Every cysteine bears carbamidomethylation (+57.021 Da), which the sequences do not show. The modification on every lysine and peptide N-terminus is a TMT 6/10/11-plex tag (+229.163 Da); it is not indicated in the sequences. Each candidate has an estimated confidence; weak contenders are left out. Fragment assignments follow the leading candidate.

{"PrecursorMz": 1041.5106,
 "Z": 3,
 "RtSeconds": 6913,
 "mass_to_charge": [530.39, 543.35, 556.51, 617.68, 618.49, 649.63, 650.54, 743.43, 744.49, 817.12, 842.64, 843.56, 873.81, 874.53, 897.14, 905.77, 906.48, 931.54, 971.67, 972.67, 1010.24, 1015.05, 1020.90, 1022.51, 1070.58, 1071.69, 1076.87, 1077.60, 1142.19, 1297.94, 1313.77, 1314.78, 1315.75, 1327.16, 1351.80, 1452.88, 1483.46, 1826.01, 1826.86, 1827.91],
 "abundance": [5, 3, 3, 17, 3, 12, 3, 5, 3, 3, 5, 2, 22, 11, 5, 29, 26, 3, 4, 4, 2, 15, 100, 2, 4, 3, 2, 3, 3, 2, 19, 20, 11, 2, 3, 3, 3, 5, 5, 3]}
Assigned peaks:
530.39 → y3 +PGK
556.51 → y7(2+)
649.63 → y9(2+) +GE
905.77 → y14(2+)
1076.87 → y17(2+) +VQD
543.35 → b3 +ELA
743.43 → b5 +AE
842.64 → b6 +V
971.67 → b7 +E
1070.58 → b8 +V
1313.77 → b10 +QD
1826.01 → b15
744.49 → b5 isotope
843.56 → b6 isotope
1071.69 → b8 isotope
1314.78 → b10 isotope
1826.86 → b15 isotope
Likeliest peptide: ELAAEVEVQDGPNEDGEM(+15.99)FMRPGK, 0.55; else ELAAEVEVQDGPNEDGEMFM(+15.99)RPGK, 0.35
The doubt is over which residue is modified.
Protein match: Cytochrome c1, heme protein, mitochondrial (CYC1, P08574); Position in protein: 147-170; Species: Homo sapiens

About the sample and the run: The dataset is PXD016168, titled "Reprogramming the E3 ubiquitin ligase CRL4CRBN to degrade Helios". Derived from Homo sapiens. The sample: run type: fraction series; strain: Jurkat; material: cells; health: T-cell acute lymphoblastic leukemia cell line; time: 4 hours; tmt channels: vehicle (DMSO) x3, ALV1 1 µM, ALV2 1 µM; fraction: 22. Digestion protease: trypsin. MS/MS on Orbitrap Fusion Lumos, fragmentation by CID. MS2 resolution: low (0.5 m/z tolerance).